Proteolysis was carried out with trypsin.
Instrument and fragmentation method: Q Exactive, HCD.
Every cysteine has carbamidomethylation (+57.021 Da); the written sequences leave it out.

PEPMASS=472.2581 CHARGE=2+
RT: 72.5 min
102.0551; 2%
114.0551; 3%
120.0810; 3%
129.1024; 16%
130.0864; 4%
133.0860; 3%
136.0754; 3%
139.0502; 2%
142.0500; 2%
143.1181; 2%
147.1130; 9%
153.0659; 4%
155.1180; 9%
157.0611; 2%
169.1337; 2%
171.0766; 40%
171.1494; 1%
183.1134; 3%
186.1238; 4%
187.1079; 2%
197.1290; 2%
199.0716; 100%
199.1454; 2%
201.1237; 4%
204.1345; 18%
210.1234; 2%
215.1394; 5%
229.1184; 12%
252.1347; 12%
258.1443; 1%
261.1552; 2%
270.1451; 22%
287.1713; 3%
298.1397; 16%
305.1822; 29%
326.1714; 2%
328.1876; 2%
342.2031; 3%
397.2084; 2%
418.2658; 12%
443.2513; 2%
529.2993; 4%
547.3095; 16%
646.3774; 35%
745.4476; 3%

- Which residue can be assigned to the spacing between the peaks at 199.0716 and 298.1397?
  That is a gap of 99.0681, so it matches valine (V) (residue mass 99.0684).

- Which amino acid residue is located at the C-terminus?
  It is lysine (K).

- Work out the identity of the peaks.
  * 199.0716 = b2
* 171.0766 = a2
* 646.3774 = y6
* 305.1822 = y3
* 270.1451 = a3
* 204.1345 = y2
* 298.1397 = b3
* 547.3095 = y5
* 129.1024 = y1-H2O
* 418.2658 = y4
* 229.1184 = internal VE
* 147.1130 = y1
* 215.1394 = internal IT
* 130.0864 = y1-NH3
* 201.1237 = y4-NH3++
* 529.2993 = y5-H2O
* 186.1238 = y2-H2O
* 342.2031 = internal VEI
* 114.0551 = a1
* 745.4476 = y7
* 287.1713 = y3-H2O
* 142.0500 = b1
* 397.2084 = b4
* 197.1290 = internal IT-H2O
* 102.0551 = Imm-E
* 328.1876 = internal VVE
* 443.2513 = internal VEIT
* 199.1454 = internal VV
* 187.1079 = y2-NH3
* 171.1494 = internal VV-CO

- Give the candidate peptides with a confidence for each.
  [+26.0157]-DGVVEITGK
Chance of being right: 0.90
Also possible: none

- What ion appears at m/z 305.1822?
  m/z 305.1822: y3, the last 3 residues (TGK), charge 1+.

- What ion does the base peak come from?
  The peak at m/z 199.0716 belongs to b2, i.e. the first 2 residues (DG), charge 1+.

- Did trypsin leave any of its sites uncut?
  Count: 0.

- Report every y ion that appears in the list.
  y1, y2, y3, y4, y5, y6 and y7.